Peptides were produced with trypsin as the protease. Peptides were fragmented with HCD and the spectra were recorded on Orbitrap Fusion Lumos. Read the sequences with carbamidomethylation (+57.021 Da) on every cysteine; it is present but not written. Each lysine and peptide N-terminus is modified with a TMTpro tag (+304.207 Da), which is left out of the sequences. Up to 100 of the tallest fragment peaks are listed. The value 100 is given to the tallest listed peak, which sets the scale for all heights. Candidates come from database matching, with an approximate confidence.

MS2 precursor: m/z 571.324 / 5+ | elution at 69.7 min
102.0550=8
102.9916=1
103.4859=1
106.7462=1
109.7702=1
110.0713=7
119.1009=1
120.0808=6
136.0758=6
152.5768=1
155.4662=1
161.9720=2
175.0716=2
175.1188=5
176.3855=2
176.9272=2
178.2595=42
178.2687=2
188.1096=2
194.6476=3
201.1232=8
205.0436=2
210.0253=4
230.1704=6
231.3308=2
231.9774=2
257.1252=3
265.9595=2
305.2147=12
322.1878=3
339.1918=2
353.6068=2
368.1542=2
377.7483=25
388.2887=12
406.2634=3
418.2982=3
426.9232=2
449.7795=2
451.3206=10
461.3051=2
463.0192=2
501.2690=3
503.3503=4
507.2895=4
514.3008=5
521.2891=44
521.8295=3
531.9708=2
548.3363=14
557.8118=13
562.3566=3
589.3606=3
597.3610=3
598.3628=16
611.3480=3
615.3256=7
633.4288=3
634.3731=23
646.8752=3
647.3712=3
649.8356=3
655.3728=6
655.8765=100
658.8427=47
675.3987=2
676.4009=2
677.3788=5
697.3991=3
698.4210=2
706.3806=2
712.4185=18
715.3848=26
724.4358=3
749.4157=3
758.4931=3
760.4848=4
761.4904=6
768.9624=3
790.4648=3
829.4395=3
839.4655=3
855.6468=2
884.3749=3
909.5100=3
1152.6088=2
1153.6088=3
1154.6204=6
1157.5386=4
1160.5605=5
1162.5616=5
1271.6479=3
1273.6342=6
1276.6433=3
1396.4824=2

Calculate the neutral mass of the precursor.
(m/z − 1.00728) × 5 = 2851.584 Da.

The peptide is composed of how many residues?
Peptide length = 17 residues.

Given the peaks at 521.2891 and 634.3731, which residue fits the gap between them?
Subtraction gives 113.0840, which matches the residue mass of leucine or isoleucine (L/I) (113.0841).

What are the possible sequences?
TDLEKDIISDTSGDFRK (very high, 99%)

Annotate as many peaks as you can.
m/z 451.32: y(1)
m/z 377.75: y(3)(2+)
m/z 507.29: y(6)(2+)
m/z 557.81: y(7)(2+)
m/z 615.33: y(8)(2+)
m/z 658.84: y(9)(2+)
m/z 715.38: y(10)(2+)
m/z 829.44: y(12)(2+)
m/z 697.40: y(13)(3+)
m/z 406.26: b(1)
m/z 521.29: b(2)
m/z 634.37: b(3)
m/z 598.36: b(5)(2+)
m/z 655.88: b(6)(2+)
m/z 712.42: b(7)(2+)
m/z 768.96: b(8)(2+)
m/z 909.51: y(5)-NH3
m/z 649.84: y(9)-H2O(2+)
m/z 706.38: y(10)-H2O(2+)
m/z 589.36: b(5)-H2O(2+)
m/z 646.88: b(6)-H2O(2+)
m/z 201.12: IS internal
m/z 548.34: KD internal
m/z 562.36: EK internal
m/z 677.38: EKD internal
m/z 790.46: DLEK internal
m/z 102.06: immonium E
m/z 120.08: immonium F
m/z 305.21: intact tag
m/z 647.37: b(6)-H2O(2+) M+1

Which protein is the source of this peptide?
Annexin A2 (Anxa2, P07356), residues 153 to 169.

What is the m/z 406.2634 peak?
m/z 406.2634 is labelled b(1), which refers to the first residue (T), charge 1+.

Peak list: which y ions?
y1, y3, y6, y7, y8, y9, y10, y12 and y13.